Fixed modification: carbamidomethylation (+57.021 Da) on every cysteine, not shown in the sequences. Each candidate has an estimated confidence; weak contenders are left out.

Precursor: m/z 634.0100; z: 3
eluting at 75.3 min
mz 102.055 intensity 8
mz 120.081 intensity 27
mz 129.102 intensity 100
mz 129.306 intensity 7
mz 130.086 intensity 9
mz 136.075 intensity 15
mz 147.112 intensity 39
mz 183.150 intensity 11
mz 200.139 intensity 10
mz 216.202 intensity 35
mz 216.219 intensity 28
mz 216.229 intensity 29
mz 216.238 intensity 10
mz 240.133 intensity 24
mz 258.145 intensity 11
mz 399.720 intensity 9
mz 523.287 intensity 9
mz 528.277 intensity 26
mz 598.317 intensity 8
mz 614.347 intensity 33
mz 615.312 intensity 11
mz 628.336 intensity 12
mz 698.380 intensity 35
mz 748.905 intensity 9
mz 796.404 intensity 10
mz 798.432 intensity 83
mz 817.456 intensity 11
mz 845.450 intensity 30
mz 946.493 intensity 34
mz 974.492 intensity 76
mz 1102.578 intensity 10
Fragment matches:
  147.112 y(1)
  614.347 y(5)
  798.432 y(7)
  399.720 y(7)++
  528.277 b(4)
  698.380 b(6)
  845.450 b(7)
  974.492 b(8)
  1102.578 b(9)
  748.905 b(13)++
  129.102 y(1)-H2O
  130.086 y(1)-NH3
  258.145 y(2)-H2O
  817.456 a(7)
  946.493 a(8)
  628.336 parent-NH3+++
  523.287 internal PSPIQ
  102.055 immonium E
  120.081 immonium F
Peptide: RLEEIGFEKPSPIQEK [99%]
Theoretical neutral mass: 1899.0102 Da
Bond coverage: 8 of 15
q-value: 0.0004
Observed mass: 1899.008 Da
Residues whose order the peaks leave open: R1-E4, I5-G6, P10-S11, P12-I13, Q14-E15

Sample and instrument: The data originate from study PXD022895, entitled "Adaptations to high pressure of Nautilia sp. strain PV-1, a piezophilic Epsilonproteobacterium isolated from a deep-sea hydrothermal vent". The sample was obtained from Nautilia sp. PV-1. Cells lysed in Laemmli buffer with sonication and urea, SDS-PAGE gel bands trypsin-digested, peptides desalted on a precolumn and separated on a 75 µm nano column; label-free spectral counting on Q Exactive HF with nanoelectrospray. For digestion, trypsin was used. The instrument was Q Exactive HF.